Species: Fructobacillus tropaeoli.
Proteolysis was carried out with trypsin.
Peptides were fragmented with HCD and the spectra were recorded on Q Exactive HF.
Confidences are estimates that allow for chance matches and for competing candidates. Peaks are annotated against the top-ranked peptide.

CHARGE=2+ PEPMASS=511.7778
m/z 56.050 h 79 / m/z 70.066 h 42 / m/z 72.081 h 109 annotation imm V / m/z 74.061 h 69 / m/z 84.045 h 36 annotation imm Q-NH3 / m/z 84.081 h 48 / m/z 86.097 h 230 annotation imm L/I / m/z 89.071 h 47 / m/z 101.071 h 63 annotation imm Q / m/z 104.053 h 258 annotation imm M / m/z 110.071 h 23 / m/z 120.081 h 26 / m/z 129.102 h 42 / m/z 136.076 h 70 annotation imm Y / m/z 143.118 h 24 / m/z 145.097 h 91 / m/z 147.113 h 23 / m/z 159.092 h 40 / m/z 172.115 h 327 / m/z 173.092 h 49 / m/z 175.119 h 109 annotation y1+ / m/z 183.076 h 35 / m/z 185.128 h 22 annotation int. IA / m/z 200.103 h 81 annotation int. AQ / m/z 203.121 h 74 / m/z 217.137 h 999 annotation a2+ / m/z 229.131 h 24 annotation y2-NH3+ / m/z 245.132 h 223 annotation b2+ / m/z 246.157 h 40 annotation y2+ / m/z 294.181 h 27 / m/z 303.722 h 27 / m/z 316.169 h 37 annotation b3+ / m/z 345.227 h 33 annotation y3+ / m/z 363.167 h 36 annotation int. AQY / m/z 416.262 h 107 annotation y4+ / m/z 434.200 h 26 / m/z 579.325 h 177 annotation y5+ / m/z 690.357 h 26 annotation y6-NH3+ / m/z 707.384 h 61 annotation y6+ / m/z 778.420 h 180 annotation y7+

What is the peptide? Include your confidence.
MIAQYAVAR (almost certain)

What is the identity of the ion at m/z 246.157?
m/z 246.157 is due to y2+, that is, the last 2 residues (AR), charge 1+.

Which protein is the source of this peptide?
NH(3)-dependent NAD(+) synthetase (nadE, A0ABM9MZL2), residues 142 to 150.

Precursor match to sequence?
Computed m/z 511.7762, giving +3.1 ppm error.